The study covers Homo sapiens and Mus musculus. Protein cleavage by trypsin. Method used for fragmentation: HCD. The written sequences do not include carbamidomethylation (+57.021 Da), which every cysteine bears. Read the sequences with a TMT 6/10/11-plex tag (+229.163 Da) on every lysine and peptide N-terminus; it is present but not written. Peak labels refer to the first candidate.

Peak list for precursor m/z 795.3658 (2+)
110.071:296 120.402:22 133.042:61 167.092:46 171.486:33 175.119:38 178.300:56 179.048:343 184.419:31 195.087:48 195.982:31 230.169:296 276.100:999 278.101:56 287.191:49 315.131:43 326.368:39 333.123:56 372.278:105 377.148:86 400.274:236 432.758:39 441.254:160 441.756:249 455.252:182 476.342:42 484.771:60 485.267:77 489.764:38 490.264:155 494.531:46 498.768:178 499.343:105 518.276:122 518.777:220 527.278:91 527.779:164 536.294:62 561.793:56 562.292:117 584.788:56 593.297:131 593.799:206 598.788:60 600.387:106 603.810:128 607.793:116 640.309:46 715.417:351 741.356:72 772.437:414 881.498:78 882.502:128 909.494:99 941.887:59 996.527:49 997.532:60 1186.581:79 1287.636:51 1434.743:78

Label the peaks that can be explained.
110.07 imm. H; 133.04 imm. C(cam); 167.09 internal-GH-CO; 179.05 y1; 195.09 internal-GH; 230.17 whole tag; 276.10 y2; 287.19 b1; 372.28 a2; 377.15 y3; 400.27 b2; 455.25 b7^2+; 489.76 b8-H2O^2+; 498.77 b8^2+; 499.34 b3; 518.28 b9-H2O^2+; 527.28 b9^2+; 600.39 b4; 715.42 b5; 772.44 b6; 881.50 a7; 909.49 b7; 996.53 b8; 997.53 b8 M+1

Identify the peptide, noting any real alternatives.
GIVTDGHSGCTPC, high

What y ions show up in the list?
y1, y2 and y3.

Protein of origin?
Agrin (Agrn, A2ASQ1, Mus musculus), residues 730 to 742.

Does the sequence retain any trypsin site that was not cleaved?
None were missed.